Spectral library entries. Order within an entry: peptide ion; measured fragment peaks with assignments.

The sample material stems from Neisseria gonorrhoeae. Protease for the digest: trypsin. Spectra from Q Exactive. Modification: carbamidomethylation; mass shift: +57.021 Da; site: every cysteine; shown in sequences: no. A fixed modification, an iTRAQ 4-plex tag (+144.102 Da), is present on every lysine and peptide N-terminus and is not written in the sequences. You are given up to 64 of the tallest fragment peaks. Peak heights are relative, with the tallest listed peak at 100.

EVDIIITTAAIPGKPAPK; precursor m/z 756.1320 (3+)
110.072 5,
136.076 6,
145.109 14 <cleaved tag>,
175.119 7,
227.214 27,
228.183 5,
231.215 26,
233.222 35,
246.158 5 <a1>,
256.129 6,
267.191 4,
274.155 8 <b1>,
291.215 27 <y1>,
358.220 5,
373.222 4 <b2>,
378.246 11,
388.269 42 <y2>,
399.284 4,
427.280 17 <internal PGK>,
459.308 4 <y3>,
488.248 54 <b3>,
525.316 13,
556.359 27 <y4>,
573.334 3 <a4>,
595.370 19 <internal PGKPA>,
598.811 3,
599.323 3,
601.332 45 <b4>,
603.326 5,
640.340 9,
714.417 57 <b5>,
718.423 4,
743.029 3,
743.171 4,
789.385 8,
803.408 8,
827.505 12 <b6>,
838.530 6,
909.536 7,
932.446 4,
969.461 4,
980.634 10,
982.631 100 <y7>,
984.649 5,
993.587 18,
1003.490 3,
1011.582 14 <b8-H2O>,
1041.464 6,
1060.512 8,
1068.530 11,
1082.625 12 <b9-H2O>,
1155.511 12,
1218.594 4,
1238.546 19,
1252.600 4,
1256.555 14,
1365.685 4,
1468.741 7,
1494.757 4,
1516.640 4,
1534.651 33,
1551.677 7,
1644.732 7,
1662.711 28
Probability: 0.99

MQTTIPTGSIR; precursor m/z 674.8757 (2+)
120.081 2,
145.109 29 <cleaved tag>,
158.093 3 <y1-NH3>,
175.119 11 <y1>,
212.103 6,
216.183 10,
227.215 19,
231.215 24,
233.222 30,
244.178 6,
246.156 1,
248.156 3 <a1>,
276.151 5 <b1>,
277.119 1,
313.151 2,
315.130 2,
325.151 2,
341.146 7,
343.162 3 <internal PTGS>,
347.204 6,
367.161 2,
395.156 3,
404.209 3 <b2>,
412.183 5,
428.255 2,
438.238 2,
476.250 2,
483.220 3,
487.247 4 <b3-H2O>,
505.259 3 <b3>,
544.269 3,
562.279 2,
570.273 3,
578.305 1,
588.292 8 <b4-H2O>,
602.293 3,
606.302 5 <b4>,
613.335 9 <y6-NH3>,
623.312 4,
630.360 21 <y6>,
694.354 6,
701.381 4 <b5-H2O>,
719.389 2 <b5>,
743.440 6 <y7>,
765.390 14,
844.489 11 <y8>,
876.420 2,
894.433 6,
901.514 2,
945.539 14 <y9>,
991.452 2,
1008.478 9,
1019.453 2,
1055.574 4,
1061.506 2,
1073.598 20 <y10>,
1088.514 5,
1105.529 100,
1160.604 4,
1184.671 1,
1186.625 2,
1187.606 4,
1204.625 56,
1348.734 24 <p>
Probability: 0.99